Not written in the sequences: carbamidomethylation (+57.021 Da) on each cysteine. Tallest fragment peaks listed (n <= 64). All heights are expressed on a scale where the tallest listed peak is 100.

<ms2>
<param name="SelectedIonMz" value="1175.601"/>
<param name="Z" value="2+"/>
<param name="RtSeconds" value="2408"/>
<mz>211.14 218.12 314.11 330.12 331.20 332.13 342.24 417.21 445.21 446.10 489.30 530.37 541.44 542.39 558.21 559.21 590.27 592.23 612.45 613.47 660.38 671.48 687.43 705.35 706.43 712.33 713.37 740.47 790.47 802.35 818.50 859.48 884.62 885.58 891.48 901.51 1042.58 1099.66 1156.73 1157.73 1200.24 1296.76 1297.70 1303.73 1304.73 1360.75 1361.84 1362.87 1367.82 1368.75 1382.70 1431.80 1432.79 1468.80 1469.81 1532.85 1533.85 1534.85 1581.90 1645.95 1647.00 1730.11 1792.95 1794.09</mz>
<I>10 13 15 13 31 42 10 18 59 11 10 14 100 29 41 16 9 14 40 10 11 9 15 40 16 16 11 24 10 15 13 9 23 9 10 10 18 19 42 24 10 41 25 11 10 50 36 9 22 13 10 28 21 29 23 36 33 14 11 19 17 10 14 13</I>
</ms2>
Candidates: {"DTDLLFLTAGM[Oxidation]GGGTGSGAAPIIAK": 0.99}
Molecular formula: C102H168N26O35S
Matched intensity: 74%
Neutral mass: 2349.187 Da
Identified fragments: 218.12 y2, 331.20 y3, 541.44 y5, 612.45 y6, 740.47 y8, 884.62 y10, 1042.58 y12, 1099.66 y13, 1156.73 y14, 1303.73 y15, 1360.75 y16, 1431.80 y17, 1532.85 y18, 1645.95 y19, 1792.95 y20, 332.13 b3, 445.21 b4, 558.21 b5, 705.35 b6, 818.50 b7, 314.11 b3-H2O, 687.43 b6-H2O, 901.51 b8-H2O, 417.21 a4, 530.37 a5, 790.47 a7, 891.48 a8, 446.10 b4 M+1, 542.39 y5 M+1, 559.21 b5 M+1, 613.47 y6 M+1, 706.43 b6 M+1, 885.58 y10 M+1, 1157.73 y14 M+1, 1304.73 y15 M+1, 1361.84 y16 M+1, 1432.79 y17 M+1, 1533.85 y18 M+1, 1647.00 y19 M+1, 1794.09 y20 M+1

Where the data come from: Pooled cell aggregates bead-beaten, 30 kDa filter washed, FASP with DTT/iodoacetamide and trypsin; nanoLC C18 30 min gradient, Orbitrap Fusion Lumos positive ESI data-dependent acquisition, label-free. Conditions of this sample: organism: enrichment culture (Acetobacterium wieringae and Comamonas sp.); material: cells; medium: H2/bicarbonate minimal medium; treatment: isoprene; time: 10 days. Proteolysis: trypsin. Run on Orbitrap Fusion Lumos, fragmented with HCD. Expect fragment mass errors of up to 0.5 m/z.